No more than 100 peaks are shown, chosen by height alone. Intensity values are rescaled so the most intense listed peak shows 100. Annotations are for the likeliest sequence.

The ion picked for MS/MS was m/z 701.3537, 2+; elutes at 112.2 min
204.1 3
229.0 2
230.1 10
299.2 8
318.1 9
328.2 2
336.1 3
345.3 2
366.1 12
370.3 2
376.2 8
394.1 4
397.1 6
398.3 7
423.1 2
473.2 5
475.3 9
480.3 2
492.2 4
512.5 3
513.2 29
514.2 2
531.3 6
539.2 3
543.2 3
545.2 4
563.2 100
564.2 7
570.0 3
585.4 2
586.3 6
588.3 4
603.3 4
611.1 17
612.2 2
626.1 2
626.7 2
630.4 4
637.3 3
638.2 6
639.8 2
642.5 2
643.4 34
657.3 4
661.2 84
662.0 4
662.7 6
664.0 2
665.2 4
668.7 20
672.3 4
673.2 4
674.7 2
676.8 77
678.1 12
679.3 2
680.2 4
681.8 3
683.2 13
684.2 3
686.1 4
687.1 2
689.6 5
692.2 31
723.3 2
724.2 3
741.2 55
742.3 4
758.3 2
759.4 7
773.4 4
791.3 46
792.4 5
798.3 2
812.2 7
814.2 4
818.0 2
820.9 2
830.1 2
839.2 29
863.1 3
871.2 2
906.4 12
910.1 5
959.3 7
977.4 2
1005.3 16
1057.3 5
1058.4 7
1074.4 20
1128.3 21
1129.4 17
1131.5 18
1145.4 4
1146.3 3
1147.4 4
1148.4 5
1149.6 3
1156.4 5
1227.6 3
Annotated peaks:
492.2: y4
563.2: y5 +A
791.3: y7 +LD
906.4: y8 +D
1005.3: y9 +V
397.1: b1 +(+229.16)-S(+79.97)
611.1: b3 +VD
724.2: b4 +L
839.2: b5 +D
1057.3: b7 +AF
1156.4: b8 +V
1227.6: b9 +A
229.0: y2-17
545.2: y5-18
773.4: y7-18
513.2: b3-98
626.1: b4-98
741.2: b5-98
812.2: b6-98
959.3: b7-98
1058.4: b8-98
1128.3: a8
692.2: prec-18(2+)
514.2: b3-98+i
564.2: y5+i
612.2: b3+i
742.3: b5-98+i
792.4: y7+i
Match: (+229.16)-S(+79.97)VDLDAFVAR
Conf.: 99%
Modifications: a TMT 6/10/11-plex tag on the N-terminus and phosphorylation on S1
Calculated monoisotopic mass: 1400.6904 Da
Taxon: Mus musculus
Residues the ladder does not order: none

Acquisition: Organism of origin: Mus musculus. Recorded for this sample: strain: Collaborative Cross strains (mixed in multiplex); material: liver; treatment: fasted 6 hours; extract: Fe-NTA phosphopeptide enrichment; multiplexed samples: male and female mice of 58 Collaborative Cross strains plus pooled reference. The peptides result from digestion with trypsin. Spectra were acquired by CID fragmentation. Expect fragment mass errors of up to 0.5 m/z.